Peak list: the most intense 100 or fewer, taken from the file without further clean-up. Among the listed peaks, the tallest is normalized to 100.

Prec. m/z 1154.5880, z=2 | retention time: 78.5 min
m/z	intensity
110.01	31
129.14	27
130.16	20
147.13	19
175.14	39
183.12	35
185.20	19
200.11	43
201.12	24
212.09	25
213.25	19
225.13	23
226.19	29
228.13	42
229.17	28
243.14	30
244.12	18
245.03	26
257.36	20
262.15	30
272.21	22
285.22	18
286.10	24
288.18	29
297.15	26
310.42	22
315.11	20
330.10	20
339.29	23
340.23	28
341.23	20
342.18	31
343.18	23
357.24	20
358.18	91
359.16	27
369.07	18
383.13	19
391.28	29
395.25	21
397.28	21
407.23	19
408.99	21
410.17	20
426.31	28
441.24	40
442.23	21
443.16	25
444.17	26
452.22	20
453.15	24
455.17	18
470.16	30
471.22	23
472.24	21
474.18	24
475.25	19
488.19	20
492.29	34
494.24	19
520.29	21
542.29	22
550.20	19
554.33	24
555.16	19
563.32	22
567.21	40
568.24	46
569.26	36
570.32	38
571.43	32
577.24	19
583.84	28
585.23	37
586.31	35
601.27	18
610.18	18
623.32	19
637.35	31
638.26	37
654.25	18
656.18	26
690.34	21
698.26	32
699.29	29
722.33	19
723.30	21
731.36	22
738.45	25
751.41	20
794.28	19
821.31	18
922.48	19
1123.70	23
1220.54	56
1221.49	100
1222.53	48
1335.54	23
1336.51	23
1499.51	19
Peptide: QVLEDILYNPTTTSAVATESR
Confidence: 99%
PTMs: none; Monoisotopic mass: 2307.1594 Da; Error: +0.9 ppm; Matched intensity: 21%; Bonds covered: 11 of 20; From protein: Putative virion structural protein 23 (SPN3US_0245, G5DEY8); Location: 216-236; Protein's organism: Salmonella phage; Observed mass: 2307.161 Da; Stretches of unproven order: Q1-V2, L7-N9, P10-V16
Assignments: 175.14 is y1 +R, 262.15 is y2 +S, 391.28 is y3 +E, 492.29 is y4 +T, 563.32 is y5 +A, 1220.54 is y12, 228.13 is b2 +QV, 341.23 is b3 +L, 470.16 is b4 +E, 585.23 is b5 +D, 698.26 is b6 +I, 474.18 is y4-H2O, 452.22 is b4-H2O, 453.15 is b4-NH3, 567.21 is b5-H2O, 568.24 is b5-NH3, 200.11 is a2

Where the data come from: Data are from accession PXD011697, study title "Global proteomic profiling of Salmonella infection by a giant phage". Sample origin: Salmonella phage SPN3US. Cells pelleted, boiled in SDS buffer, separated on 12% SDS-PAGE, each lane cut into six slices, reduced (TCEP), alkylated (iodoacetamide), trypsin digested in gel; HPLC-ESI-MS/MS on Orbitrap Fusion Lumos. Conditions of this sample: material: cells; medium: M9CA medium with glucose. The peptides result from digestion with trypsin. What were the spectra measured on? Orbitrap Fusion Lumos. The fragment scans are low resolution (about ±0.5 m/z).